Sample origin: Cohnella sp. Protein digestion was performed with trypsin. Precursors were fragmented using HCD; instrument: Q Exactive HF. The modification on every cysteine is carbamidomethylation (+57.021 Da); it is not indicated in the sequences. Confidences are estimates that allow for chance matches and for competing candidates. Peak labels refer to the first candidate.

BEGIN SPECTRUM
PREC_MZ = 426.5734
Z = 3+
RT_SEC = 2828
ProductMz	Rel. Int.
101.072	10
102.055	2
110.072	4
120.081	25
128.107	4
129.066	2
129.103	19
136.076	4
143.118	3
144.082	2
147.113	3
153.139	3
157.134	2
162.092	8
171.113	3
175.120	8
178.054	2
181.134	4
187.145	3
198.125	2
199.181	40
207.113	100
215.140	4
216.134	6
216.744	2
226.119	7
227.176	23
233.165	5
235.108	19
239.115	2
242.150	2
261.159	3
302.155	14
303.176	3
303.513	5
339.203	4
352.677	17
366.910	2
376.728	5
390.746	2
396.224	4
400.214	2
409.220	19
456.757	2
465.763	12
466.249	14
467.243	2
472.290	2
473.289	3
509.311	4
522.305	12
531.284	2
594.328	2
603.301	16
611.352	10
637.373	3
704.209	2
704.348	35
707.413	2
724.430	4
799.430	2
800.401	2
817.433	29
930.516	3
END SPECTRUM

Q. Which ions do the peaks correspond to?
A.
- 175.120: y1 +R
- 303.176: y2 +Q
- 603.301: y4 +HY
- 302.155: y4^2
- 704.348: y5 +T
- 352.677: y5^2
- 817.433: y6 +I
- 409.220: y6^2
- 930.516: y7 +I
- 465.763: y7^2
- 522.305: y8^2 +L
- 235.108: b2 +SF
- 799.430: y6-H2O
- 800.401: y6-NH3
- 400.214: y6-H2O^2
- 456.757: y7-H2O^2
- 207.113: a2
- 187.145: internal IT-CO
- 199.181: internal LI-CO
- 215.140: internal IT
- 227.176: internal LI
- 233.165: internal FL-CO
- 239.115: internal TH
- 261.159: internal FL
- 101.072: immonium Q
- 110.072: immonium H
- 120.081: immonium F
- 136.076: immonium Y

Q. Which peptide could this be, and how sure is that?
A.
1. SFLIITHYQR	0.99

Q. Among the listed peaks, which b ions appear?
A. b2.